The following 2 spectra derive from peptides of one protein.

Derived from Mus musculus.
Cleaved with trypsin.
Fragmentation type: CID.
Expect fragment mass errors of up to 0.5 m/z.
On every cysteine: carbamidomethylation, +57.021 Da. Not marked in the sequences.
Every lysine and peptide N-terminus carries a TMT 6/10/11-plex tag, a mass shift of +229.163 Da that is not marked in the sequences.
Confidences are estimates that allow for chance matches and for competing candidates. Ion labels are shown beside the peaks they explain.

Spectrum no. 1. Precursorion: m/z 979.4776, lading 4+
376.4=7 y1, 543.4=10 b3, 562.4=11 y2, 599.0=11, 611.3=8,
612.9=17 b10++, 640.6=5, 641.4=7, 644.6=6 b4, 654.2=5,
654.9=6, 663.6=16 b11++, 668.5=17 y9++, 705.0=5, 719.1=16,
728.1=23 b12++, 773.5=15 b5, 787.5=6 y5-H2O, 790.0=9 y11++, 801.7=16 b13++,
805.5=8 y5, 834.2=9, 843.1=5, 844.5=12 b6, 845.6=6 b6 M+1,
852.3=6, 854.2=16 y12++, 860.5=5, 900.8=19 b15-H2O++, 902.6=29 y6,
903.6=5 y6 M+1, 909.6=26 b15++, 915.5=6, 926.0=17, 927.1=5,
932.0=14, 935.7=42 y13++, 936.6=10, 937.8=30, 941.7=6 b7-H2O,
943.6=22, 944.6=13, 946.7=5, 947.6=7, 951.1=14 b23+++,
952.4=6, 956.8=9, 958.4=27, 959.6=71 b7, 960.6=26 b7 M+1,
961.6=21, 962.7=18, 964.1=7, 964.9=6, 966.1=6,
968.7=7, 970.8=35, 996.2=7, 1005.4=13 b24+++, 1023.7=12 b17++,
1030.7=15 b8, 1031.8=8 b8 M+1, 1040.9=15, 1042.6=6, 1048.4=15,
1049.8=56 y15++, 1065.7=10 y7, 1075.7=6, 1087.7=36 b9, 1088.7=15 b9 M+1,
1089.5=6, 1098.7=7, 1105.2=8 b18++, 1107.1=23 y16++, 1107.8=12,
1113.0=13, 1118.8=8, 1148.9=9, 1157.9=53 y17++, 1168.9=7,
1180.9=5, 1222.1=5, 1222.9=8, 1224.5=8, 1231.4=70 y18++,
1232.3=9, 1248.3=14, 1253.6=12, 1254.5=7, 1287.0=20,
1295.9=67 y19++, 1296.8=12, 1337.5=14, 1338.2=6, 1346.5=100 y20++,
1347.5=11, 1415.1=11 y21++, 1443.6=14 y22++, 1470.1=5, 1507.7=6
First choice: SLLTEADAGHTEFTDEVYQNENRYPGGEWK
Confidence: 0.99

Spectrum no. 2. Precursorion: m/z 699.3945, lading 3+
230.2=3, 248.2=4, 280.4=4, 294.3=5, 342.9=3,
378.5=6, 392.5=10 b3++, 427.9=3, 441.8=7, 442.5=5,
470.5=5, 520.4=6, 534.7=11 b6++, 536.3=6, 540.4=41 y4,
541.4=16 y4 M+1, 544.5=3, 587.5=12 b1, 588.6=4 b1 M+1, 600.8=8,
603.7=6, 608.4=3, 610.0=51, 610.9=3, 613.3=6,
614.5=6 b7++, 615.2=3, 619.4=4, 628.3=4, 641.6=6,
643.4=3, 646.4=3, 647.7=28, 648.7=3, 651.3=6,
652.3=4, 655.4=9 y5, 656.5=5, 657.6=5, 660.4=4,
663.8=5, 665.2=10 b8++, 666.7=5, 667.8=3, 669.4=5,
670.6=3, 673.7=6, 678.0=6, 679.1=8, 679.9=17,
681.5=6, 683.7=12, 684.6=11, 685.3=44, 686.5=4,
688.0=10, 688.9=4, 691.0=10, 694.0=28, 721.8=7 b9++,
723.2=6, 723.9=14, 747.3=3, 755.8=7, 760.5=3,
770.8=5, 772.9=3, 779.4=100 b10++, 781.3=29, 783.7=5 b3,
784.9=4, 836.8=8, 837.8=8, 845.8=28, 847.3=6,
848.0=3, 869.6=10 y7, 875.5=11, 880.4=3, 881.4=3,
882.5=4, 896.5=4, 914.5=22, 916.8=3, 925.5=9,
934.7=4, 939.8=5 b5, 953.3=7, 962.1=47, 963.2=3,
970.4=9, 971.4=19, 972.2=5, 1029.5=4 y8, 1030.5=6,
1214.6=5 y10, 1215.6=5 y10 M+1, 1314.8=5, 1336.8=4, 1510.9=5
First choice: KPVVGQCTIDHLDR
Confidence: 0.99

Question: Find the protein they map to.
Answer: Myoferlin (Myof, Q69ZN7).